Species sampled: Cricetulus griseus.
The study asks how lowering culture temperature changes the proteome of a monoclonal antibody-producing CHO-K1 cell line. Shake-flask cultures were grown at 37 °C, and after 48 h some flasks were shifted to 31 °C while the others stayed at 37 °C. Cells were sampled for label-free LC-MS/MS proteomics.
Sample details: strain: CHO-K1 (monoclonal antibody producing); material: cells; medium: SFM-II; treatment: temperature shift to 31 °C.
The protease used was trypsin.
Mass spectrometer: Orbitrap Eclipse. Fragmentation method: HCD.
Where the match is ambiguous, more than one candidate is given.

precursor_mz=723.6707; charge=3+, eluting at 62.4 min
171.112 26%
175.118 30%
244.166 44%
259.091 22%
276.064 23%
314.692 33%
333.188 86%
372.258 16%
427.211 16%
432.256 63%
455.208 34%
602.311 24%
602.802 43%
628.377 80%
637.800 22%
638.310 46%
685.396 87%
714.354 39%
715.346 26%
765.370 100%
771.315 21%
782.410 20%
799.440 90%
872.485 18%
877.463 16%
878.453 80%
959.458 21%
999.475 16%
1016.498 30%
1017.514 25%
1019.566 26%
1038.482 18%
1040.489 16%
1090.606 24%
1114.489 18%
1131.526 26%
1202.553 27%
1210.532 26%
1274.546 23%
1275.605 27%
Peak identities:
m/z 175.12: y1
m/z 333.19: y3
m/z 432.26: y4
m/z 628.38: y6
m/z 314.69: y6^2
m/z 685.40: y7
m/z 799.44: y8
m/z 1016.50: y10
m/z 1131.53: y11
m/z 455.21: b4
m/z 765.37: b7
m/z 878.45: b8
m/z 1038.48: b9
m/z 1210.53: b11
m/z 771.32: b14^2
m/z 782.41: y8-NH3
m/z 999.48: y10-NH3
m/z 1114.49: y11-NH3
m/z 427.21: a4
m/z 276.06: int(C[Carbamidomethyl]D)
Proposed peptide: SMVHPNVIC[Carbamidomethyl]DGC[Carbamidomethyl]NGPVVGTR (prob. 0.99)
Modifications: carbamidomethylation on C9 and carbamidomethylation on C12; Formula: C88H145N29O29S3; Precursor error: -1.0 ppm; Matched intensity: 63%; Cleavages seen: 12 of 19; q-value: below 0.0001; Measured neutral mass: 2167.990 Da; Order taken from the database: S1-H4, P5-V7, P15-V16, G18-T19